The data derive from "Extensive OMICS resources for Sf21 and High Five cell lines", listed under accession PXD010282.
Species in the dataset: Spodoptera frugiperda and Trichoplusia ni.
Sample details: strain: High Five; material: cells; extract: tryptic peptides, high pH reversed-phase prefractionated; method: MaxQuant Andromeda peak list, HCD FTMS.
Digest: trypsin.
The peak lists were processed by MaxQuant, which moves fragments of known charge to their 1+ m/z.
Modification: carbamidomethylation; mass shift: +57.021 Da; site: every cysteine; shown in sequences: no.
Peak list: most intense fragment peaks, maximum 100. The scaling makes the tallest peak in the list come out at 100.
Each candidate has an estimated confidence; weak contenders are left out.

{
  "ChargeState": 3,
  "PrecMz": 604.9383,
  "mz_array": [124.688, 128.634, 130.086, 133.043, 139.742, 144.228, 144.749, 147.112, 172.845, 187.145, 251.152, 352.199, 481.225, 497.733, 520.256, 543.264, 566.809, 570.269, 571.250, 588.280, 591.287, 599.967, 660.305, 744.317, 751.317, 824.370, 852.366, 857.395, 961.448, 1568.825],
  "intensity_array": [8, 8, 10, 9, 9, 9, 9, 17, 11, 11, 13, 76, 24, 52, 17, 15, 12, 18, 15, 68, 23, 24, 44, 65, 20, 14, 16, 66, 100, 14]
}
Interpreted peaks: 130.086 (y1-NH3), 133.043 (imm C(cam)), 147.112 (y1), 481.225 (y8 2+), 520.256 (b4), 591.287 (b5), 751.317 (b6), 824.370 (a7), 852.366 (b7), 961.448 (y8)
Proposed peptide: REFSACTPSNEQMQK
Confidence in the match: fairly high, 90%
Runners-up: none
Modifications: only the fixed ones
Theoretical neutral mass: 1811.7931 Da
Intensity explained: 31%
Bond coverage: 5 of 14
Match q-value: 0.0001
Taxon: Trichoplusia ni
Observed mass: 1811.793 Da
Order not fixed by the main ion series: R1-S4, P8-Q14